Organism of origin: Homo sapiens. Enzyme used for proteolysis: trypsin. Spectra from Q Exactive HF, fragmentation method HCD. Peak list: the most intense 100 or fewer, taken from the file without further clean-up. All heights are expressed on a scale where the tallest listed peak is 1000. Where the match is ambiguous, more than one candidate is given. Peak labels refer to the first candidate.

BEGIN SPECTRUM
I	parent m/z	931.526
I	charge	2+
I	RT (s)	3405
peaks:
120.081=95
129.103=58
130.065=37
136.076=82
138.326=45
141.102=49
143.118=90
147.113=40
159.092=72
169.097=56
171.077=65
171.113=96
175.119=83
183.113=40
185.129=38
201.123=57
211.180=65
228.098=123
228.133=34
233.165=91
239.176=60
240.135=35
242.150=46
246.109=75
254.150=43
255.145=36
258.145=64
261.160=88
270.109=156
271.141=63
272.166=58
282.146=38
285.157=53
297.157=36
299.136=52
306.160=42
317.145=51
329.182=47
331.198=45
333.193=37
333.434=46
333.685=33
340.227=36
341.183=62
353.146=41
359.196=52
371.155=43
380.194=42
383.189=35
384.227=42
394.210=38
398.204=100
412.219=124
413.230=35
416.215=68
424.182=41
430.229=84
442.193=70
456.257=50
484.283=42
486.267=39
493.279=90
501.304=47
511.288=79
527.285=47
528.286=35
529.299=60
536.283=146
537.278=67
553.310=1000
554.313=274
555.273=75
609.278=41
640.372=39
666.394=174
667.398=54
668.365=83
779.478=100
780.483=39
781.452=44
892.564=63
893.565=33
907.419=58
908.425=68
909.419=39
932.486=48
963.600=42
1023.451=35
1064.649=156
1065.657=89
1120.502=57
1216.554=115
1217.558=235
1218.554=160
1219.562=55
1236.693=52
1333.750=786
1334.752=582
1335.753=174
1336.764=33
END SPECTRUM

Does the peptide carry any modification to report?
No.

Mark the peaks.
m/z 175.12: y1+ +R
m/z 456.26: y4+ +PSP
m/z 553.31: y5+ +P
m/z 666.39: y6+ +L
m/z 779.48: y7+ +L
m/z 892.56: y8+ +L
m/z 963.60: y9+ +A
m/z 1064.65: y10+ +T
m/z 1236.69: y12+ +GD
m/z 1333.75: y13+ +P
m/z 171.11: b2+ +AV
m/z 359.20: b4+ +TS
m/z 416.22: b5+ +G
m/z 529.30: b6+ +L
m/z 255.15: y2-NH3+
m/z 536.28: y5-NH3+
m/z 254.15: b3-H2O+
m/z 341.18: b4-H2O+
m/z 398.20: b5-H2O+
m/z 511.29: b6-H2O+
m/z 143.12: a2+
m/z 331.20: a4+
m/z 501.30: a6+
m/z 183.11: int VT-H2O
m/z 185.13: int AL
m/z 201.12: int VT
m/z 228.10: int TSG-H2O
m/z 240.14: int SGL-H2O
m/z 246.11: int TSG
m/z 258.15: int SGL
m/z 270.11: int PGD
m/z 282.15: int PPS
m/z 371.16: int PGDT
m/z 442.19: int PGDTA
m/z 554.31: y5+ isotope
m/z 667.40: y6+ isotope
m/z 780.48: y7+ isotope
m/z 893.57: y8+ isotope
m/z 1065.66: y10+ isotope
m/z 1334.75: y13+ isotope
m/z 1335.75: y13+ 2nd isotope
m/z 1336.76: y13+ 3rd isotope

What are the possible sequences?
AVTSGLPGDTALLLPPSPR, confident

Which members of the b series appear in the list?
b2, b4, b5 and b6.

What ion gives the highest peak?
The peak at m/z 553.310 is the ion y5+, which here means the last 5 residues (PPSPR), charge 1+.